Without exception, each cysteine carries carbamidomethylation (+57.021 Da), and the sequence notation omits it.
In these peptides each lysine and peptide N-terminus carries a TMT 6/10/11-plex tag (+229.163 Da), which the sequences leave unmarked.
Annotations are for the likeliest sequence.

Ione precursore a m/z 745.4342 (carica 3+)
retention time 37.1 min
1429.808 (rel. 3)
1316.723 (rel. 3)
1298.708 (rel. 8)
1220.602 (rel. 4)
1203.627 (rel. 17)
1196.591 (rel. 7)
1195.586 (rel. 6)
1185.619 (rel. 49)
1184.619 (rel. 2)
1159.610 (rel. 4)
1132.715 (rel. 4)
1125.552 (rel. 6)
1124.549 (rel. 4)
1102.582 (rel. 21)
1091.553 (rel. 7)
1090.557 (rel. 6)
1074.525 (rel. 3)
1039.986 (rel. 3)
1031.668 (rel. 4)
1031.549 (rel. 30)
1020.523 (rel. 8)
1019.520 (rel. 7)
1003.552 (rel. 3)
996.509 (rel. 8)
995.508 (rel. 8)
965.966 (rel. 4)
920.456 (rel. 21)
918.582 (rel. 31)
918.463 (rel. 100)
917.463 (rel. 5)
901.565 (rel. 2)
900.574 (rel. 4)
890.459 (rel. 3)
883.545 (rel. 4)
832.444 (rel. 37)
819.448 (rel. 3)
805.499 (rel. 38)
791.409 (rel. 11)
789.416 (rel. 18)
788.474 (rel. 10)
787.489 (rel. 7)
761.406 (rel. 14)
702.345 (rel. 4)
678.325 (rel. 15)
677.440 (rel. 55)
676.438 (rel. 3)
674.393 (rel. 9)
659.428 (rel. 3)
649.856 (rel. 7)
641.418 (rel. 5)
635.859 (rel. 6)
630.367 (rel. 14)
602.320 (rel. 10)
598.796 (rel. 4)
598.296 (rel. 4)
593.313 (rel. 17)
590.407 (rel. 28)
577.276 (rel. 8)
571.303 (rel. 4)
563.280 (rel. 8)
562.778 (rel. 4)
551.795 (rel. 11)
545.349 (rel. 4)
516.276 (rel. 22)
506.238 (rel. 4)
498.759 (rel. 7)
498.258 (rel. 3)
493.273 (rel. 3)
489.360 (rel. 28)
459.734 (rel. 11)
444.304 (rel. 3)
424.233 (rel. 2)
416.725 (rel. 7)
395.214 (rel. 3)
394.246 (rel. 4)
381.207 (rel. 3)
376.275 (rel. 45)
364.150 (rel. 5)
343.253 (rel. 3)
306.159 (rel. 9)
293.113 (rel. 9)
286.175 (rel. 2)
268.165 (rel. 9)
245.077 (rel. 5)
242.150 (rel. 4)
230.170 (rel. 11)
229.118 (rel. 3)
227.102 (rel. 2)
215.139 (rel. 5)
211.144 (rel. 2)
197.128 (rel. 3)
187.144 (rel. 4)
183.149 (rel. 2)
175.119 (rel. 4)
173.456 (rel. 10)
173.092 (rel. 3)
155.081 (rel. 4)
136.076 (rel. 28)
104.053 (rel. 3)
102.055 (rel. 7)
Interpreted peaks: y1 +K = 376.275; y2 +L = 489.360; y3 +T = 590.407; y4 +S = 677.440; y5 +Q = 805.499; y6 +L = 918.582; y7 +I = 1031.668; y8 +T = 1132.715; b2 +TL = 444.304; b3 +T = 545.349; b4 +E = 674.393; b5 +D = 789.416; b6 +E = 918.463; b7 +I = 1031.549; b8 +A = 1102.582; b9 +T = 1203.627; b10 +I = 1316.723; b11 +L = 1429.808; y4-H2O = 659.428; y5-H2O = 787.489; y5-NH3 = 788.474; y5-H2O++ = 394.246; y6-H2O = 900.574; b9-H2O = 1185.619; b10-H2O = 1298.708; a7 = 1003.552; internal AT-H2O = 155.081; internal AT = 173.092; internal LT-CO = 187.144; internal LT-H2O = 197.128; internal LT = 215.139; internal LQ = 242.150; internal ED = 245.077; internal IAT-H2O = 268.165; internal IAT = 286.175; imm(E) = 102.055; tag ion = 230.170
Proposed peptide: TLTEDEIATILQSTLK, probability 0.99
Chemical formula: C93[13C]8H174N20[15N]2O33
Error: -0.7 ppm
Explained intensity: 56%
Backbone bonds with an ion: 14 of 15
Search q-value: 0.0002
Protein match: Serine/threonine-protein kinase 4 (STK4, Q13043)
Measured neutral mass: 2233.281 Da
Another precursor seems to contribute: IASEMAYEAVELTAAEM(+15.99)R, charge 3, m/z 744.04; its peaks: y1 = 175.119; b4 = 630.367; b5 = 761.406; b6 = 832.444; b7 = 995.508; b8 = 1124.549; b9 = 1195.586

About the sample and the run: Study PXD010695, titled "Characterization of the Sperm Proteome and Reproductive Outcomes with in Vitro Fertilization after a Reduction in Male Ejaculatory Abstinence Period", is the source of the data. The sample material stems from Homo sapiens. Sample details: material: sperm from semen; clinical group: normal. The protein sample was treated with trypsin for digestion. Measured on Orbitrap Fusion (HCD).